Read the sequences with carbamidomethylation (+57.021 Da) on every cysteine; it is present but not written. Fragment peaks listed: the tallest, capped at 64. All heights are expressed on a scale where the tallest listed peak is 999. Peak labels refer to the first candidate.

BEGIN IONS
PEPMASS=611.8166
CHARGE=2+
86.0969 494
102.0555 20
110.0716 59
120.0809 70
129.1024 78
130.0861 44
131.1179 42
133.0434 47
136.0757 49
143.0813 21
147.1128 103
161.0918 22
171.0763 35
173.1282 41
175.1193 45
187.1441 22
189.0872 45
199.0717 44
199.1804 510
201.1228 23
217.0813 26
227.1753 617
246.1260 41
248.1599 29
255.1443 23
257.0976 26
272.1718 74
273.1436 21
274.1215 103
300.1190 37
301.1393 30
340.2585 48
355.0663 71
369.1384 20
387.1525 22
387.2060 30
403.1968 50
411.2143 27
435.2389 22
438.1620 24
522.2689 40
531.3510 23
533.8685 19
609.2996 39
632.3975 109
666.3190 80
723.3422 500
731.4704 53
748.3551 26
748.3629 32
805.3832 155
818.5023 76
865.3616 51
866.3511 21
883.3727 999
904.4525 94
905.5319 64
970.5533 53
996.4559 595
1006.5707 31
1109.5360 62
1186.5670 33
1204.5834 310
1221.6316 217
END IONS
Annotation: [(86.0969, "L/I immonium"), (133.0434, "C(cam) immonium"), (136.0757, "Y immonium"), (175.1193, "y1"), (199.1804, "a2"), (227.1753, "b2"), (246.1260, "internal IC-CO"), (255.1443, "y2-NH3"), (272.1718, "y2"), (274.1215, "internal IC"), (340.2585, "b3"), (387.2060, "internal LIC"), (435.2389, "y3"), (522.2689, "y4"), (609.2996, "y5"), (666.3190, "y6"), (723.3422, "y7"), (865.3616, "y8-H2O"), (866.3511, "y8-NH3"), (883.3727, "y8"), (996.4559, "y9"), (1109.5360, "y10")]
Suggested sequence: ILICGGSSYPR 0.99
Precursor error: +0.9 ppm; Backbone bonds with an ion: 10 of 10; Neutral mass: 1221.619 Da

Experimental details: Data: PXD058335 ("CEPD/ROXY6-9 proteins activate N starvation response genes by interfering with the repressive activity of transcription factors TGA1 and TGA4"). The sample under study is from Arabidopsis thaliana. Experimental condition: strain: Col-0; material: root; treatment: biotin 150 µM, 1 h; extract: streptavidin pull-down of biotinylated proteins. The digestion used trypsin. The data come from Q Exactive HF. Note that fragments of known charge are reported as if singly charged.